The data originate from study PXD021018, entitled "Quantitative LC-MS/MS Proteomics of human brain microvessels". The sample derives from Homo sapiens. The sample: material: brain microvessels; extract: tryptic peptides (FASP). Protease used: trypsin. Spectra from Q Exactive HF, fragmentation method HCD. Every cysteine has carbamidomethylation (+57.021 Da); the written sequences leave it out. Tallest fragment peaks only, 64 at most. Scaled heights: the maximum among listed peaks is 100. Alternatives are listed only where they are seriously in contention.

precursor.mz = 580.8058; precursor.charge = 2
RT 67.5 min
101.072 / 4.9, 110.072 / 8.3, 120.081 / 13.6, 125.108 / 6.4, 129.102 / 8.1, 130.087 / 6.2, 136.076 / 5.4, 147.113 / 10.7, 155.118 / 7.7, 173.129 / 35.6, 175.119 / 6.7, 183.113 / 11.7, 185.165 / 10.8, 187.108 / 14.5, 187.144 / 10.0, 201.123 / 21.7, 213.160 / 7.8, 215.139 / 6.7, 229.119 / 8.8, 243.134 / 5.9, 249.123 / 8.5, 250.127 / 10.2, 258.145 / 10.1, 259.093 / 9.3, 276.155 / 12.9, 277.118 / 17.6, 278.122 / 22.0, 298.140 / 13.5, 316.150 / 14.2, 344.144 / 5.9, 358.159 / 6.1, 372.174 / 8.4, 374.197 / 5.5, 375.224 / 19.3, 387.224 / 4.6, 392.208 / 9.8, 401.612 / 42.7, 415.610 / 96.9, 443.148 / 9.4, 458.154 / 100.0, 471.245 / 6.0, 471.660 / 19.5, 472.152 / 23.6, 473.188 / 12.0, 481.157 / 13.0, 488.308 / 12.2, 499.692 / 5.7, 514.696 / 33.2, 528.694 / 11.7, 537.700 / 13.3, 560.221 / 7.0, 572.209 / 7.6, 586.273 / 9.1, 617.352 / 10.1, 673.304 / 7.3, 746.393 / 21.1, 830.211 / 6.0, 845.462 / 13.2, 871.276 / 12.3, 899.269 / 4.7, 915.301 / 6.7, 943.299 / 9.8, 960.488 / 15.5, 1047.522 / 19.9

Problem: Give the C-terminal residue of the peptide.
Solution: K = lysine.

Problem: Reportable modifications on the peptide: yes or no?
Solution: The answer is no.

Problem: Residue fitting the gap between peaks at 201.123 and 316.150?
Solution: Gap: 115.027 | Match: aspartate (D) | Residue mass: 115.027

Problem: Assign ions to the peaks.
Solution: 147.113 [y1 +K] | 276.155 [y2 +E] | 375.224 [y3 +V] | 488.308 [y4 +L] | 617.352 [y5 +E] | 746.393 [y6 +E] | 845.462 [y7 +V] | 960.488 [y8 +D] | 1047.522 [y9 +S] | 201.123 [b2 +LS] | 316.150 [b3 +D] | 673.304 [b6 +VEE] | 129.102 [y1-H2O] | 130.087 [y1-NH3] | 258.145 [y2-H2O] | 183.113 [b2-H2O] | 298.140 [b3-H2O] | 173.129 [a2] | 344.144 [int(DVE)] | 358.159 [int(VEE)] | 372.174 [int(EEL)] | 471.245 [int(VEEL)] | 473.188 [int(DVEE)]

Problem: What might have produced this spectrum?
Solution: LSDVEELVEK (firm, 99%)

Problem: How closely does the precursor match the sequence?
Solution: The error is -0.2 ppm, given a calculated m/z of 580.8059.